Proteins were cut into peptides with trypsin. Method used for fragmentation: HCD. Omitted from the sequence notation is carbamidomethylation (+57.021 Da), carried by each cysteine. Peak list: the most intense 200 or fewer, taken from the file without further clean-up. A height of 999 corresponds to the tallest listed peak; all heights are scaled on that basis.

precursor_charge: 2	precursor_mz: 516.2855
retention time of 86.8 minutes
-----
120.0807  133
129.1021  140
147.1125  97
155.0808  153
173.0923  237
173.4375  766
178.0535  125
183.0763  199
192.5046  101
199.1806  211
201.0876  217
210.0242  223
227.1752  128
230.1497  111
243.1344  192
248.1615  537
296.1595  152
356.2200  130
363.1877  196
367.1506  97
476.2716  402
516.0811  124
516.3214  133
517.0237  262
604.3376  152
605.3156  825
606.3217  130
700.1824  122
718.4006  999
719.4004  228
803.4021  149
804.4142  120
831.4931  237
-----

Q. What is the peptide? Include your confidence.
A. EAILELDTK (99%)

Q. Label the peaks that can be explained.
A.
y1 147.11
y2 248.16
y3 363.19
y4 476.27
y5 605.32
y6 718.40
y7 831.49
b2 201.09
y1-18 129.10
y2-18 230.15
b2-18 183.08
b3-18 296.16
a2 173.09
int(IL-28) 199.18
int(IL) 227.18
int(LE) 243.13
int(ILE) 356.22
y5 isotope 606.32
y6 isotope 719.40

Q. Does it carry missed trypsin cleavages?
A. Count: 0.

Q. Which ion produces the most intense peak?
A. At m/z 718.4006: y6, corresponding to the last 6 residues (LELDTK), charge 1+.